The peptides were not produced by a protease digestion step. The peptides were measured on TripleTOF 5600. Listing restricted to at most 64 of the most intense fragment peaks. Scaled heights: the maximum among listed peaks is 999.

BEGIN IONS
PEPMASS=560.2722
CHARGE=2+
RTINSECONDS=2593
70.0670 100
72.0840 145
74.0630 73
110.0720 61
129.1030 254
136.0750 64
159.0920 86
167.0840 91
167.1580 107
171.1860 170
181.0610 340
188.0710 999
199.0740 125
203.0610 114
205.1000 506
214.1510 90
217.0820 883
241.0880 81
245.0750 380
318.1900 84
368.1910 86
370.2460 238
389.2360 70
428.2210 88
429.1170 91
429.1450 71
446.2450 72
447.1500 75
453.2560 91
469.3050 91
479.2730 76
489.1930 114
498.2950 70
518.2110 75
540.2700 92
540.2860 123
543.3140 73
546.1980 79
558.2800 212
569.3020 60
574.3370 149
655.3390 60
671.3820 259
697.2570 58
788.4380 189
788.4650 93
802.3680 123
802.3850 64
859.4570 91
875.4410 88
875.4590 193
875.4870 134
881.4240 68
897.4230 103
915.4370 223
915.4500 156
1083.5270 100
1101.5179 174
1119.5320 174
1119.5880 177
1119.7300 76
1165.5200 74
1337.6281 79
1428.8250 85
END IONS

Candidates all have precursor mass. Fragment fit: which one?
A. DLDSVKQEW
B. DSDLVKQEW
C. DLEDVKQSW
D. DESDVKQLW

D

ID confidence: firm, 99%
Labelled peaks: imm. W at 159.0920, y1 at 205.1000, a2 at 217.0820, b2 at 245.0750, int KQL at 370.2460, b4-H2O at 429.1170, y3 at 446.2450, a5 at 518.2110, b5 at 546.1980, y4 at 574.3370, y6 at 788.4380, b7 at 802.3680, y7 at 875.4590, b8-H2O at 897.4230, b8 at 915.4370, precursor at 1119.5320